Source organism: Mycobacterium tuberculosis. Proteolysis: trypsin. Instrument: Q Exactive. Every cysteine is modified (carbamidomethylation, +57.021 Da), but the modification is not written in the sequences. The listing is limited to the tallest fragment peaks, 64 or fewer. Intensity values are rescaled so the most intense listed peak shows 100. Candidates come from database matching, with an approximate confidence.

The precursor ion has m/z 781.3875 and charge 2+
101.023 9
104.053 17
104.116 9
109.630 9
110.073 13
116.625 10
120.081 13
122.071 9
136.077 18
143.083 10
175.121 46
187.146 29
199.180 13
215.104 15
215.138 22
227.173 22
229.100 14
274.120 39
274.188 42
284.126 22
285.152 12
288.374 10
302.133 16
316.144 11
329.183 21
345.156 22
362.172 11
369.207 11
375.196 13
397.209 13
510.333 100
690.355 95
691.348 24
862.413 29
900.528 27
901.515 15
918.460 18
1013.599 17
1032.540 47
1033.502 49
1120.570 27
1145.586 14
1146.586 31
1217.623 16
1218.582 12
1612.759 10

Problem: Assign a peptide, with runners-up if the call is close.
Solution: AAMAALDIDPAFAER [0.99]

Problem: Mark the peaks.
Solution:
104.053 M immonium
120.081 F immonium
143.083 b2
175.121 y1
274.120 b3
284.126 internal DPA
345.156 b4
375.196 y3
397.209 internal IDPA
690.355 y6
918.460 y8
1033.502 y9
1146.586 y10
1217.623 y11

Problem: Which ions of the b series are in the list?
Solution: b2, b3 and b4.

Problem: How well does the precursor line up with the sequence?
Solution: The m/z should be 781.3876 in theory, so the error is -0.1 ppm.

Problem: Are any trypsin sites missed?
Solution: No missed sites.